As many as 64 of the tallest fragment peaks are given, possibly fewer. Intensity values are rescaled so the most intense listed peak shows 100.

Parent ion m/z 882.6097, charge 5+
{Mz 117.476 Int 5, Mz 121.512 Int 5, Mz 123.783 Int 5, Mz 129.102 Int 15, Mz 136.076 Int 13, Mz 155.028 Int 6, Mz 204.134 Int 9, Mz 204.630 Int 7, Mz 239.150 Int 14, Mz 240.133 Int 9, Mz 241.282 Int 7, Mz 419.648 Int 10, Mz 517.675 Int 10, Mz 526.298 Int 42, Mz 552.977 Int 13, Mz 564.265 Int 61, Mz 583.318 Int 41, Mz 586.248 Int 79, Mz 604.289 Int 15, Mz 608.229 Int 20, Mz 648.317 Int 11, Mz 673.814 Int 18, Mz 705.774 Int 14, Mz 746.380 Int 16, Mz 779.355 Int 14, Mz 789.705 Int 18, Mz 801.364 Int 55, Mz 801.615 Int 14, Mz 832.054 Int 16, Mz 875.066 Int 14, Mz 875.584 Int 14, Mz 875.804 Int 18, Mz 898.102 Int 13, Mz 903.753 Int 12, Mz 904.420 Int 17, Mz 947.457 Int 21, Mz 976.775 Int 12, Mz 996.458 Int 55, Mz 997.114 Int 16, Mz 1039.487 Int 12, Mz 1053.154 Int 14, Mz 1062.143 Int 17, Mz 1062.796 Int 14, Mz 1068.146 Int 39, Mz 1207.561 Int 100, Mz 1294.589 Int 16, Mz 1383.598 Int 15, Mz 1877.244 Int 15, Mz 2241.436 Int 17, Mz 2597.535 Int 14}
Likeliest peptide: KQPHGGQQKPSYGSGYQSHQGQQQSYNQSPYSNYGPPQGK as its M+1 isotope 85%
Modifications: none; Chemical formula: C190H275N59O64; Calculated monoisotopic mass: 4407.0078 Da; Intensity explained: 34%; Backbone bonds with an ion: 10 of 39; Neutral mass: 4408.012 Da (M+1 peak); Order not shown by the fragments: K1-S14, G15-Q23, Q24-S25, Y26-Q28, P30-Y31, S32-N33, P36-Q38, G39-K40
Annotation:
| m/z | ion |
|---|---|
| 129.102 | y1-18 |
| 136.076 | immonium Y |
| 204.134 | y2 |
| 239.150 | b2-18 |
| 240.133 | b2-17 |
| 526.298 | y5 |
| 583.318 | y6 |
| 604.289 | y11(2+) |
| 746.380 | y7 |
| 832.054 | b23(3+) |
| 903.753 | b25(3+) |
| 947.457 | y9 |
| 976.775 | y26(3+) |
| 1207.561 | y11 |
| 1294.589 | y12 |

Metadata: Species: Homo sapiens. Proteins were digested with trypsin. Peptide fragmentation: HCD.